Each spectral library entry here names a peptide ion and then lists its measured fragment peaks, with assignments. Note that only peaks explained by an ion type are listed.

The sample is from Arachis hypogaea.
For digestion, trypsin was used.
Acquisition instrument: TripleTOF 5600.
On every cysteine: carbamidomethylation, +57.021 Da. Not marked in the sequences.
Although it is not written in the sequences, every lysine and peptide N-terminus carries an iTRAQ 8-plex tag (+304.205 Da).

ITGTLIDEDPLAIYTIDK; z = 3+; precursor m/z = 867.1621
136.078, int 898 "Imm-Y"
326.170, int 296 "int. DPL"
418.290, int 607 "b1+"
473.190, int 197 "int. IDED"
566.336, int 543 "y2+"
677.416, int 318 "b4+"
780.470, int 891 "y4+"
790.505, int 541 "b5+"
903.582, int 785 "b6+"
943.558, int 810 "y5+"
1056.638, int 384 "y6+"
1244.658, int 223 "b9-H2O+"
1262.672, int 538 "b9+"
1359.745, int 999 "b10+"
Chance of being right: 0.99

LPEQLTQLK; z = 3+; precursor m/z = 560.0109
355.158, int 135 "int. PEQ"
418.295, int 999 "b1+"
451.312, int 382 "y1+"
564.412, int 97 "y2+"
644.390, int 110 "b3+"
675.434, int 62 "y3-NH3+"
772.453, int 113 "b4+"
793.506, int 42 "y4+"
885.518, int 39 "b5+"
Chance of being right: 0.99

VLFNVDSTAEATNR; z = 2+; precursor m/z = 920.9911
175.123, int 31 "y1+"
404.280, int 263 "b1+"
461.240, int 73 "y4+"
489.367, int 32 "a2+"
517.369, int 108 "b2+"
664.440, int 44 "b3+"
778.485, int 40 "b4+"
849.417, int 74 "y8+"
877.556, int 34 "b5+"
911.996, int 47 "precursor-H2O++"
992.566, int 60 "b6+"
1063.529, int 34 "y10+"
1177.553, int 42 "y11+"
1324.645, int 70 "y12+"
1437.717, int 172 "y13+"
1840.993, int 999 "precursor+"
Chance of being right: 0.99

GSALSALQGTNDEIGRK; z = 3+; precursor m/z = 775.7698
305.213, int 141 "tag ion"
362.228, int 143 "b1+"
431.261, int 62 "b2-H2O+"
449.271, int 163 "b2+"
451.309, int 264 "y1+"
492.307, int 113 "a3+"
502.287, int 68 "b3-H2O+"
520.300, int 261 "b3+"
633.381, int 119 "b4+"
647.405, int 65 "y3-NH3+"
702.411, int 56 "b5-H2O+"
720.419, int 181 "b5+"
773.457, int 66 "b6-H2O+"
791.450, int 231 "b6+"
904.527, int 80 "b7+"
906.565, int 82 "y5+"
1135.644, int 66 "y7+"
1293.719, int 219 "y9+"
1403.736, int 71 "y10-H2O+"
1692.911, int 66 "y13+"
2325.280, int 999 "precursor+"
Chance of being right: 0.99

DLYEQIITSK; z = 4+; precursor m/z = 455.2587
136.077, int 999 "Imm-Y"
305.211, int 175 "tag ion"
451.323, int 257 "y1+"
505.326, int 130 "a2+"
533.332, int 296 "b2+"
538.350, int 263 "y2+"
639.398, int 184 "y3+"
696.383, int 290 "b3+"
752.487, int 64 "y4+"
825.427, int 122 "b4+"
953.482, int 111 "b5+"
Chance of being right: 0.99

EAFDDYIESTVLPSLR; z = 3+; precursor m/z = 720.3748
136.077, int 965 "Imm-Y"
175.120, int 654 "y1+"
271.171, int 186 "y2-NH3+"
288.202, int 690 "y2+"
434.252, int 560 "b1+"
455.257, int 358 "y4-NH3+"
472.292, int 890 "y4+"
505.298, int 373 "b2+"
585.363, int 591 "y5+"
767.396, int 195 "b4+"
872.508, int 547 "y8+"
882.418, int 999 "b5+"
1045.463, int 622 "b6+"
1158.572, int 193 "b7+"
Chance of being right: 0.99